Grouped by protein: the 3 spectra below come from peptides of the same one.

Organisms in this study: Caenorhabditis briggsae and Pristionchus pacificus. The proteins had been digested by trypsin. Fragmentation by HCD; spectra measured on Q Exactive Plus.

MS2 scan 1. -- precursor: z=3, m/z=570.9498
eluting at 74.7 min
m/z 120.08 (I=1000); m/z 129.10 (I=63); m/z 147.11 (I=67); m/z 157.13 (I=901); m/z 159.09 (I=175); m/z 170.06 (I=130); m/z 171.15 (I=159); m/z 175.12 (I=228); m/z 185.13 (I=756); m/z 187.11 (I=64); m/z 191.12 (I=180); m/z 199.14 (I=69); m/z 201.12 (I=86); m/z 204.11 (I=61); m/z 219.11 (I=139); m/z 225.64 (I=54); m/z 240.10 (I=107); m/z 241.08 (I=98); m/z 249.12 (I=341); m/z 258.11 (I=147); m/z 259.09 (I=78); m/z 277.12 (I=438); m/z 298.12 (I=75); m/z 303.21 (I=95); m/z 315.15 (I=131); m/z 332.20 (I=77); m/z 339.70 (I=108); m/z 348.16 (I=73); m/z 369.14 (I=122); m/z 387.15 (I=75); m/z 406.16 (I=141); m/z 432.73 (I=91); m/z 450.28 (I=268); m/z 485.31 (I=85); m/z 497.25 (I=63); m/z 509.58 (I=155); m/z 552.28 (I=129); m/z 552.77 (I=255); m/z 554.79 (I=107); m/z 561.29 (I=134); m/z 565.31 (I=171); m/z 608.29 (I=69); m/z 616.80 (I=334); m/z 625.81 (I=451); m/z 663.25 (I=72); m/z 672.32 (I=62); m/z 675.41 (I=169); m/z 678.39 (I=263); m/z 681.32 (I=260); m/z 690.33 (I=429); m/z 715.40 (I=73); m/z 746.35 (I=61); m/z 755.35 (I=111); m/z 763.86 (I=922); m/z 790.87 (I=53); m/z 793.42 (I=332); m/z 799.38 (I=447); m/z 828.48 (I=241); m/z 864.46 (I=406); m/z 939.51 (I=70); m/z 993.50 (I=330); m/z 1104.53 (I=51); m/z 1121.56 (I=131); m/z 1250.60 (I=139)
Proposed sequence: LAFEEQEADLDFKR (0.99)
Peak labels: imm(F) (120.08), a2 (157.13), y1 (175.12), b2 (185.13), int AF-CO (191.12), int AF (219.11), y3++ (225.64), int EQ-H2O (240.10), int EE-H2O (241.08), int FE-CO (249.12), int EQ (258.11), int EE (259.09), int FE (277.12), y2 (303.21), b3 (332.20), y5++ (339.70), int AFE (348.16), int EEQ-H2O (369.14), int EEQ (387.15), int FEE (406.16), y7++ (432.73), y3 (450.28), y8++ (497.25), y12+++ (509.58), y9-H2O++ (552.28), y9-NH3++ (552.77), y9++ (561.29), y4 (565.31), y10-H2O++ (616.80), y10++ (625.81), y5 (678.39), y11-H2O++ (681.32), y11++ (690.33), y12-NH3++ (755.35), y12++ (763.86), y13-NH3++ (790.87), y6 (793.42), y13++ (799.38), y7 (864.46), y8 (993.50), y9-NH3 (1104.53), y9 (1121.56), y10 (1250.60)

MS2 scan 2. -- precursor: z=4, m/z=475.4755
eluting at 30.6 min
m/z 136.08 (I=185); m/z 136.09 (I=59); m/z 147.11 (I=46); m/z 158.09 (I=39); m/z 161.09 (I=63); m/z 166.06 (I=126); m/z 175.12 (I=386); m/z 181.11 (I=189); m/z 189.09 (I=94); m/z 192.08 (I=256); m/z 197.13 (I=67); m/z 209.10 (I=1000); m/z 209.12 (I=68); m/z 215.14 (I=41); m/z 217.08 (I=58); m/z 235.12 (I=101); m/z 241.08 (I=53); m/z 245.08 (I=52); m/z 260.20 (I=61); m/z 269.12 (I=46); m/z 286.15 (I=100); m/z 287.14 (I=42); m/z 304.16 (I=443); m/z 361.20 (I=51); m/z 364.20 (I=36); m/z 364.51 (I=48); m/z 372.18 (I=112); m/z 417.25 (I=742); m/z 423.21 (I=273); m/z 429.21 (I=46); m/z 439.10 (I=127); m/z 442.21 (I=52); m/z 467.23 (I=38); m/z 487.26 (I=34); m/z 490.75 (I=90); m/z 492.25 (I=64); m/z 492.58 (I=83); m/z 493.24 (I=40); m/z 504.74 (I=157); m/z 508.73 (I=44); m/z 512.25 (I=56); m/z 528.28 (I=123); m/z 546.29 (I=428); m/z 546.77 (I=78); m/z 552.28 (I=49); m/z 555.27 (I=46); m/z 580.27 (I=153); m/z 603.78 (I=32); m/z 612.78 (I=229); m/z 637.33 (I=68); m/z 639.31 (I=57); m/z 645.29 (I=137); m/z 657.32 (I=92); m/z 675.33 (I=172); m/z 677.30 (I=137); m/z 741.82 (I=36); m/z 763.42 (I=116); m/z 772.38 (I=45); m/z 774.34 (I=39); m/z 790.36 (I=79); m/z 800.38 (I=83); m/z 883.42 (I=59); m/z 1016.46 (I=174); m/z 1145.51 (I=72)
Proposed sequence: AHPHHPPAYTDEELER (0.99)
Peak labels: imm(Y) (136.08), y1-NH3 (158.09), y1 (175.12), a2 (181.11), int TD-CO (189.09), b2 (209.10), y3++ (209.12), int TD (217.08), int HP (235.12), int DE (245.08), y2-H2O (286.15), y2-NH3 (287.14), y2 (304.16), int HPH (372.18), y3 (417.25), b8++ (423.21), int PPAY (429.21), b9++ (504.74), y4-H2O (528.28), y4 (546.29), a5 (552.28), b10++ (555.27), b5 (580.27), b11-H2O++ (603.78), b11++ (612.78), int PHHPPA (637.33), int PPAYTD (645.29), y5-H2O (657.32), y5 (675.33), b12++ (677.30), b13++ (741.82), y6 (790.36)

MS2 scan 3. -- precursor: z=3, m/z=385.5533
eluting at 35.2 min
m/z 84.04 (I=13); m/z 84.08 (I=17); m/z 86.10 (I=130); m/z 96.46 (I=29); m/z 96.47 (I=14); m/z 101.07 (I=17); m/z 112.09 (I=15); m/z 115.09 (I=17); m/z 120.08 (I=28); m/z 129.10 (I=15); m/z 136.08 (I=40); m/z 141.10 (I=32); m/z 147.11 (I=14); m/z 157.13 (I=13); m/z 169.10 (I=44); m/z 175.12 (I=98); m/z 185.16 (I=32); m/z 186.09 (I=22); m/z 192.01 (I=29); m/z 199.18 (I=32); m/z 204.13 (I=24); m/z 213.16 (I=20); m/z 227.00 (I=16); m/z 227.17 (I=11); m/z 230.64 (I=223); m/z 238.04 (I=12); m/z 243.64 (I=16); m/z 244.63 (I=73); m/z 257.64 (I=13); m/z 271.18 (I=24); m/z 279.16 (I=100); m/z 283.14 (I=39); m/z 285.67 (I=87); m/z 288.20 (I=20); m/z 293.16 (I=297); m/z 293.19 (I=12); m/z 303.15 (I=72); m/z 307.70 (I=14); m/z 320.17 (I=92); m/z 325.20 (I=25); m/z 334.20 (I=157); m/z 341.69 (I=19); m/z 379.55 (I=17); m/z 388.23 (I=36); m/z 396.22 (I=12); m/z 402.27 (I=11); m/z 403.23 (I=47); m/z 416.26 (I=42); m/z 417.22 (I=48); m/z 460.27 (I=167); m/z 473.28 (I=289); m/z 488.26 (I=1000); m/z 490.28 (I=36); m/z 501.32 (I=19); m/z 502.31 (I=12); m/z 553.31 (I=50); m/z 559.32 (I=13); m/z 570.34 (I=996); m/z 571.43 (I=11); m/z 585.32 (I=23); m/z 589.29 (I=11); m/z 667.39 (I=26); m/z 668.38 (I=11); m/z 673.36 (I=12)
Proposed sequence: YRPAPPGQIR (0.99)
Peak labels: imm(Q-NH3) (84.04), imm(L/I) (86.10), imm(Q) (101.07), imm(R-NH3) (112.09), imm(Y) (136.08), int PA-CO (141.10), int PA (169.10), y1 (175.12), int GQ (186.09), b4++ (244.63), y2-NH3 (271.18), y8+++ (279.16), int PGQ (283.14), y5++ (285.67), y2 (288.20), b5++ (293.16), b2-NH3 (303.15), b2 (320.17), int RPA (325.20), y6++ (334.20), b6++ (341.69), prec-H2O+++ (379.55), int PGQI (396.22), y3 (416.26), b3 (417.22), a4 (460.27), y4 (473.28), b4 (488.26), y5-NH3 (553.31), y5 (570.34), b5 (585.32), y6 (667.39)

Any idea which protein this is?
Uncharacterized protein (WBGene00112426, A0A2A6CCN8, Pristionchus pacificus).

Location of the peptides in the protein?
YRPAPPGQIR (97-106), LAFEEQEADLDFKR (333-346), AHPHHPPAYTDEELER (362-377).

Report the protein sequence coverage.
40 out of 646 residues (6%).